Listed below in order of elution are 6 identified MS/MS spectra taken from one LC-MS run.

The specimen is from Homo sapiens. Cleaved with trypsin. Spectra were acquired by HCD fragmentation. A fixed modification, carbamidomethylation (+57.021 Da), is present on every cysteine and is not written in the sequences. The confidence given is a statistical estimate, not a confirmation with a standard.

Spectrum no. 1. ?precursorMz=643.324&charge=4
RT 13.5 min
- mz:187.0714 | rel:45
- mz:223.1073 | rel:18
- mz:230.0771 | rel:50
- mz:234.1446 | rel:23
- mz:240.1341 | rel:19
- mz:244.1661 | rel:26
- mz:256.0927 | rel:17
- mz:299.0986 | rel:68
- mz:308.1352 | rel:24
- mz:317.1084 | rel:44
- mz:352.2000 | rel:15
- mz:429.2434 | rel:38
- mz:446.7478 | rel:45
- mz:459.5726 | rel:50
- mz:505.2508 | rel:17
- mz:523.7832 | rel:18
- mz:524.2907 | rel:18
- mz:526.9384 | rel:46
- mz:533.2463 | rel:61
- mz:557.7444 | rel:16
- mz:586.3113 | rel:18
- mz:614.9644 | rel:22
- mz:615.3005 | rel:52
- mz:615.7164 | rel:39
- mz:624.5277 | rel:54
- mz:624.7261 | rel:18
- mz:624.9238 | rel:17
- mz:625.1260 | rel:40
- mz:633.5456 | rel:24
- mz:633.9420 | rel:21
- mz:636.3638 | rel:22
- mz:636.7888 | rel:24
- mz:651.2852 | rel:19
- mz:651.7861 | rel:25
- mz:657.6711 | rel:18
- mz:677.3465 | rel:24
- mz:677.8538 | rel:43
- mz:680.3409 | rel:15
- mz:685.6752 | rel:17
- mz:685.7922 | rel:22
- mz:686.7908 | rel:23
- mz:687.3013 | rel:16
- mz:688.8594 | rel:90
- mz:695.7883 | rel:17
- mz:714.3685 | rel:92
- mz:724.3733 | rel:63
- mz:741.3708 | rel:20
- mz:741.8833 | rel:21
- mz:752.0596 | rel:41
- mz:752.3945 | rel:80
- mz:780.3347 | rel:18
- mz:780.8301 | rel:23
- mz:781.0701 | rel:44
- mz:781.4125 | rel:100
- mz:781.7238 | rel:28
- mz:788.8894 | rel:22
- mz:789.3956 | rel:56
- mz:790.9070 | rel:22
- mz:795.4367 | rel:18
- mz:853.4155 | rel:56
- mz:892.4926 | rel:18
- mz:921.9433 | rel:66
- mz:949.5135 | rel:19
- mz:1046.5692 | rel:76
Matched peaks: y2 (234.1446), y13++ (688.8594), y13+++ (459.5726), y14++ (724.3733), y15++ (788.8894), y16++ (853.4155), y17++ (921.9433), y17+++ (614.9644), y18+++ (657.6711), y20+++ (714.3685), y21+++ (752.0596), y22+++ (781.0701), b2 (230.0771), b3 (317.1084), b19+++ (685.6752), y13-NH3++ (680.3409), b3-H2O (299.0986), y21+++ 13C (752.3945)
Potential peptides:
1. [Carbamyl]-GESLGIKHEEAPGHRPTTNPNASK - 0.90
Protein match: Cysteine and glycine-rich protein 1 (CSRP1, P21291)

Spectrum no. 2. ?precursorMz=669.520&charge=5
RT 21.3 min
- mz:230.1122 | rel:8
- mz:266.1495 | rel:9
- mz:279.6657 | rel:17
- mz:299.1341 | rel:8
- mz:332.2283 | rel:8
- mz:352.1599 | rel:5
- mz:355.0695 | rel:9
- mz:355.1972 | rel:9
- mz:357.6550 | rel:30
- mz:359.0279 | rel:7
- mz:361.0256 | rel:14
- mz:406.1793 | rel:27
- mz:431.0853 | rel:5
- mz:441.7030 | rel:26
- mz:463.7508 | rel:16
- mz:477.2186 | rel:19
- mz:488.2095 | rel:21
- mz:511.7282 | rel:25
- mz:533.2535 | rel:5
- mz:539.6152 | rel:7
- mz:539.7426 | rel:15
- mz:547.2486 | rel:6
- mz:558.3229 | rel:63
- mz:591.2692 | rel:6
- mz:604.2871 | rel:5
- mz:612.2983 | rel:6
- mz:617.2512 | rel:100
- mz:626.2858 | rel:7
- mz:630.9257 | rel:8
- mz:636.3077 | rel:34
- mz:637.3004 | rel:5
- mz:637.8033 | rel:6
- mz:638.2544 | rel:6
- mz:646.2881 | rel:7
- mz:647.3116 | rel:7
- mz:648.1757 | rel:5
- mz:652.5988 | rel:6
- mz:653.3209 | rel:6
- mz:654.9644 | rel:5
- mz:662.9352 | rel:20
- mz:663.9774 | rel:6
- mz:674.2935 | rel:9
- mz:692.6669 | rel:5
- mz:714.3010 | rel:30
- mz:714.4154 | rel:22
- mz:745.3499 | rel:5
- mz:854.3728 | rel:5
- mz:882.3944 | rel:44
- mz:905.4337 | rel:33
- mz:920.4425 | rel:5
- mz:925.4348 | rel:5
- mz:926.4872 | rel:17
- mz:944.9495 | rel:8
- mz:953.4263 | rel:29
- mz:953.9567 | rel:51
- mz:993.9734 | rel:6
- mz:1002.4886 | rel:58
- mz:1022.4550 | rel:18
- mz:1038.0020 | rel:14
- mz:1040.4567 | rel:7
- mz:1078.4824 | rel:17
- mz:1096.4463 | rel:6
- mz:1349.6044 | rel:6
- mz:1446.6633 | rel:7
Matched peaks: y3 (332.2283), y5 (558.3229), y5++ (279.6657), y7 (714.4154), y9 (926.4872), y9++ (463.7508), y16++ (905.4337), y17++ (953.9567), y17+++ (636.3077), y18++ (1002.4886), y19++ (1038.0020), b4 (488.2095), b5 (617.2512), b6 (714.3010), b6++ (357.6550), b7++ (406.1793), b8 (882.3944), b8++ (441.7030), b9 (953.4263), b9++ (477.2186), b10 (1040.4567), y17-H2O++ (944.9495), y18-NH3++ (993.9734), b10-H2O (1022.4550), b10-H2O++ (511.7282), b11-H2O++ (547.2486), b13-H2O++ (626.2858), a9 (925.4348), int(AAS) (230.1122), int(PPA) (266.1495), int(PEK) (355.1972)
Potential peptides:
1. RSEDEPPAASASAAPPPQRDEEEPDGVPEKGK - 0.90
Protein match: PRKC apoptosis WT1 regulator protein (PAWR, Q96IZ0)

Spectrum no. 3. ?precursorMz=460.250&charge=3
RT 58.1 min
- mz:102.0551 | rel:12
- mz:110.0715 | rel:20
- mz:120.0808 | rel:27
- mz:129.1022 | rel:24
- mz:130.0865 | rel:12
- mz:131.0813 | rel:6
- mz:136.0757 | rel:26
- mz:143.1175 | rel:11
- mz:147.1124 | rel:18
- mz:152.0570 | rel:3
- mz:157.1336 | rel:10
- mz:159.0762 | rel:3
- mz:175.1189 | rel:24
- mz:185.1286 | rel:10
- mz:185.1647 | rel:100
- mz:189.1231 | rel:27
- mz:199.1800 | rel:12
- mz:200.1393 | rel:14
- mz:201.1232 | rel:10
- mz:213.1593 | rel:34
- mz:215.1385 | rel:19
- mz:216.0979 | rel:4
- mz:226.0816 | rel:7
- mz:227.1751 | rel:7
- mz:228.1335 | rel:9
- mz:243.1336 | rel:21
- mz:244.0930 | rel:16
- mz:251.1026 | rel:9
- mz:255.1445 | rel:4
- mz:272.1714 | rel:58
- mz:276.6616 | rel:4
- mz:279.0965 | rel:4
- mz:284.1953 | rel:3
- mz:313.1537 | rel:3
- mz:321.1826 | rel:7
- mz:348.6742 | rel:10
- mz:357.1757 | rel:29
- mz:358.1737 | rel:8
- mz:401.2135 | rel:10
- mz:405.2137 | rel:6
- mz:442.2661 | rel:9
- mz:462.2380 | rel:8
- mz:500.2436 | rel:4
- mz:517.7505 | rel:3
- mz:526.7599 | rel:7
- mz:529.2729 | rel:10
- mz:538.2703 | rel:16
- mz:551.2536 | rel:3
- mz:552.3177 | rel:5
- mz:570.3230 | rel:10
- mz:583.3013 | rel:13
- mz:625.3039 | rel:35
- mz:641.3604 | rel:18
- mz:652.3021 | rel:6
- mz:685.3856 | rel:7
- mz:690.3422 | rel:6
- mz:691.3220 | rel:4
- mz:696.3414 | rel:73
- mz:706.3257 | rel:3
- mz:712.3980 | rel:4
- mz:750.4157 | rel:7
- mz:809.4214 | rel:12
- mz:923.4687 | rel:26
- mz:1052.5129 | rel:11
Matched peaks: y1 (175.1189), y2 (272.1714), y3 (401.2135), y4 (538.2703), y5 (625.3039), y5++ (313.1537), y6 (696.3414), y6++ (348.6742), y7 (809.4214), y7++ (405.2137), y8 (923.4687), y8++ (462.2380), y9 (1052.5129), y9++ (526.7599), y10++ (583.3013), b2 (213.1593), y2-NH3 (255.1445), y9-H2O++ (517.7505), a2 (185.1647), int(AS-CO) (131.0813), int(IA-CO) (157.1336), int(AS) (159.0762), int(IA) (185.1286), int(IL-CO) (199.1800), int(NI-CO) (200.1393), int(LE-CO) (215.1385), int(EN-CO) (216.0979), int(EN-H2O) (226.0816), int(IL) (227.1751), int(NI) (228.1335), int(LE) (243.1336), int(EN) (244.0930), int(LEN) (357.1757), E immonium (102.0551), H immonium (110.0715)
Potential peptides:
1. VILENIASHEPR as its M+1 isotope - 0.90
Protein match: Spectrin alpha chain, erythrocytic 1 (SPTA1, P02549)

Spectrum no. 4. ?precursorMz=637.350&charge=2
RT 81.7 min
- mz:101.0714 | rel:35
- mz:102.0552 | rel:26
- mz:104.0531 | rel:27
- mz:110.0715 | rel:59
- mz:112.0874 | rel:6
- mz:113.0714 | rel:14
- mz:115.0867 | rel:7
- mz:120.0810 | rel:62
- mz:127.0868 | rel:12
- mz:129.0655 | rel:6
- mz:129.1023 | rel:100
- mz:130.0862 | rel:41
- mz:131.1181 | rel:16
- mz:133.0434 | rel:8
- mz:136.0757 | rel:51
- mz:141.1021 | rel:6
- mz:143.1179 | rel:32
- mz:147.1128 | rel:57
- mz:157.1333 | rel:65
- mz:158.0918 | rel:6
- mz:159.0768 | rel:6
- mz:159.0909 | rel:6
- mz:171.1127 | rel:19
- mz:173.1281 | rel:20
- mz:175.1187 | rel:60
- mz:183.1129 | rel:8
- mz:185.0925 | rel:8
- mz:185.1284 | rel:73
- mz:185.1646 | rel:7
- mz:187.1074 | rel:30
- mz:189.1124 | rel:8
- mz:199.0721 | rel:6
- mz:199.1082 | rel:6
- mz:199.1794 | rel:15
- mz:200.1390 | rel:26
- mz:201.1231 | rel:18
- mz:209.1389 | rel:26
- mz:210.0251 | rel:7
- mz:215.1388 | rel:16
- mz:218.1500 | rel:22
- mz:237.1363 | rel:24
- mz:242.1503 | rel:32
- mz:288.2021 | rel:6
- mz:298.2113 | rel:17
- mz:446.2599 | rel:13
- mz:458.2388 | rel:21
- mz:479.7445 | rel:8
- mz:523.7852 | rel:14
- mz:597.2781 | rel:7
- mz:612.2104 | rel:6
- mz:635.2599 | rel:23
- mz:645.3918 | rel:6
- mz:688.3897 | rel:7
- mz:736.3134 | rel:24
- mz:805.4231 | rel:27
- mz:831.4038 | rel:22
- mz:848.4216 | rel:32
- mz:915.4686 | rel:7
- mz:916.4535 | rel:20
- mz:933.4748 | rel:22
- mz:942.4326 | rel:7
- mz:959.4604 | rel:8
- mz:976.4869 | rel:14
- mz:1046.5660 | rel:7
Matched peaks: y1 (147.1128), y2 (218.1500), y4 (446.2599), y6 (645.3918), y7 (805.4231), y8 (933.4748), y9 (1046.5660), y9++ (523.7852), y1-H2O (129.1023), y1-NH3 (130.0862), y2-NH3 (201.1231), y8-H2O (915.4686), y8-NH3 (916.4535), y8-H2O++ (458.2388), a2 (200.1390), Q immonium (101.0714), C(cam) immonium (133.0434)
Potential peptides:
1. [Carbamyl]-ALIQCAKDIAK - 0.99
Protein match: Vinculin (VCL, P18206)

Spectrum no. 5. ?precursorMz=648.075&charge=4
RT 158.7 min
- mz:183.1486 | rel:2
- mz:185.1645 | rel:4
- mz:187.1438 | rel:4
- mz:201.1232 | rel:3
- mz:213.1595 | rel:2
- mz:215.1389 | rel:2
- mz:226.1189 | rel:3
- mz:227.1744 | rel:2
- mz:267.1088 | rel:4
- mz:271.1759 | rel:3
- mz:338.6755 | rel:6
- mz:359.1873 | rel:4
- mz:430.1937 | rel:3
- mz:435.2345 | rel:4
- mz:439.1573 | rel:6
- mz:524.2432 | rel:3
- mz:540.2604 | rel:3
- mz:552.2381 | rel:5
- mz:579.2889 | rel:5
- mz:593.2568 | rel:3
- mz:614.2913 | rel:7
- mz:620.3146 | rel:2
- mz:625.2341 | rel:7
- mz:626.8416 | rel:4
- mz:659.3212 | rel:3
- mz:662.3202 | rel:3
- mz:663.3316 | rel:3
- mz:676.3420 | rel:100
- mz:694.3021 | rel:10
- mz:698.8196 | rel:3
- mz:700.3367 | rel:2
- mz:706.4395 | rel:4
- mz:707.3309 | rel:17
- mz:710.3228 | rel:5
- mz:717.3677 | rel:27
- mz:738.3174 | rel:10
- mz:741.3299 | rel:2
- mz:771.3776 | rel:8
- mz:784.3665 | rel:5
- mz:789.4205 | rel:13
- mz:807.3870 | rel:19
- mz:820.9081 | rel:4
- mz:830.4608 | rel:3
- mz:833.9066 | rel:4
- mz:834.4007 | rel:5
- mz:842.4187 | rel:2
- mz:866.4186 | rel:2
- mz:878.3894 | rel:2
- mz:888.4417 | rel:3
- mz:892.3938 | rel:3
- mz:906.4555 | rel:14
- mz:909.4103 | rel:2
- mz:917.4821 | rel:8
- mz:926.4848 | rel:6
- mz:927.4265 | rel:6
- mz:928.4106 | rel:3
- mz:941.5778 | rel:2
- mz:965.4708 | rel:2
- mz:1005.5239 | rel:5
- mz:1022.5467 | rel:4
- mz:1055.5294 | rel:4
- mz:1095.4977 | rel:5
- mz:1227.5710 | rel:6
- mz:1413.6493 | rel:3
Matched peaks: y3 (435.2345), y5 (579.2889), y6 (676.3420), y6++ (338.6755), y7 (789.4205), y8 (926.4848), y9 (1055.5294), y11 (1227.5710), y11++ (614.2913), y12 (1413.6493), y12++ (707.3309), y14++ (842.4187), b4 (430.1937), b5 (593.2568), b6 (694.3021), b7 (807.3870), b8 (906.4555), b9 (1005.5239), y6-NH3 (659.3212), y12-NH3++ (698.8196), y13-NH3++ (784.3665), y14-NH3++ (833.9066), b2-H2O (226.1189), b8-H2O (888.4417), int(LV-CO) (185.1645), int(TL-CO) (187.1438), int(LV) (213.1595), int(TL) (215.1389), int(EH) (267.1088), int(VK[Carbamyl]) (271.1759), int(GDEH) (439.1573), y14-NH3++ 13C (834.4007)
Potential peptides:
1. DKGEYTLVVK[Carbamyl]WGDEHIPGSPYR - 0.99
Protein match: Filamin-A (FLNA, P21333)

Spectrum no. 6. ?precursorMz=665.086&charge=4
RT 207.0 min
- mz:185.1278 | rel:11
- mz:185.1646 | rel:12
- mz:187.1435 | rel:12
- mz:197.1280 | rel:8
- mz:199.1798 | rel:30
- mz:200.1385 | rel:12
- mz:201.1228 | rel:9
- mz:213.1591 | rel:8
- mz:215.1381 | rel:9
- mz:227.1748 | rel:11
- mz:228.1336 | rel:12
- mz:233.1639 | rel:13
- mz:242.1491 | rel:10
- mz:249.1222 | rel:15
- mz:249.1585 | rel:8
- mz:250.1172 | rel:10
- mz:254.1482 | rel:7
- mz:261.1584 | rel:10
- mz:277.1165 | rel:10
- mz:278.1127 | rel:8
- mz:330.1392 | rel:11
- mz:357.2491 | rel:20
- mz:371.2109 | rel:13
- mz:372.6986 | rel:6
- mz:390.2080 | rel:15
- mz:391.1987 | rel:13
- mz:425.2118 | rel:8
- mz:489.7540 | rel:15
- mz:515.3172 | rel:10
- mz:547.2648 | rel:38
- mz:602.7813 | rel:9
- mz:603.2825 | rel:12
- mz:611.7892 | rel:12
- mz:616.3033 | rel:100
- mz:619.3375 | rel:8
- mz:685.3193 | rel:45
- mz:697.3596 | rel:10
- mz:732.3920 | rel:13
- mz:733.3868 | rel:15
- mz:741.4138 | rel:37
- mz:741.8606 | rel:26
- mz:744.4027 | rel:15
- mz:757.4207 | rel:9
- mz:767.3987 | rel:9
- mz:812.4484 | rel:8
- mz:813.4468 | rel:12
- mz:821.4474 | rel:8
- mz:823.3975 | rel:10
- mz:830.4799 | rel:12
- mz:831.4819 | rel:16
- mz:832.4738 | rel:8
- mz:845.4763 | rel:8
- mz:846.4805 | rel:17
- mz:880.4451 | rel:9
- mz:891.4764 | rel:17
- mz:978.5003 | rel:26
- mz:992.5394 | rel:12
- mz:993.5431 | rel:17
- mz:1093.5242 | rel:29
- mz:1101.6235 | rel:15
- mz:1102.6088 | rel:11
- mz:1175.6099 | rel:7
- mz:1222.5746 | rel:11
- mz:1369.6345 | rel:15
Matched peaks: y4 (390.2080), y6 (616.3033), y7 (744.4027), y7++ (372.6986), y8 (891.4764), y9 (978.5003), y9++ (489.7540), y10 (1093.5242), y10++ (547.2648), y11 (1222.5746), y11++ (611.7892), y12 (1369.6345), y12++ (685.3193), y13++ (741.8606), y14++ (823.3975), b4 (330.1392), b12 (1175.6099), y11-H2O++ (602.7813), y11-NH3++ (603.2825), b5-H2O (425.2118), b8-NH3 (697.3596), b9-H2O (767.3987), int(LA) (185.1278), int(TL-CO) (187.1435), int(TL-H2O) (197.1280), int(LN-CO) (200.1385), int(TL) (215.1381), int(LN) (228.1336), int(IF-CO) (233.1639), int(GLA) (242.1491), int(FE-CO) (249.1222), int(NY-CO) (250.1172), int(IF) (261.1584), int(FE) (277.1165), int(NY) (278.1127), int(LNY) (391.1987)
Potential peptides:
1. GGNTLTGLALNYIFEN[Deamidated]SFKPEAGSR - 0.90
Protein match: Collagen alpha-1(XIV) chain (COL14A1, Q05707)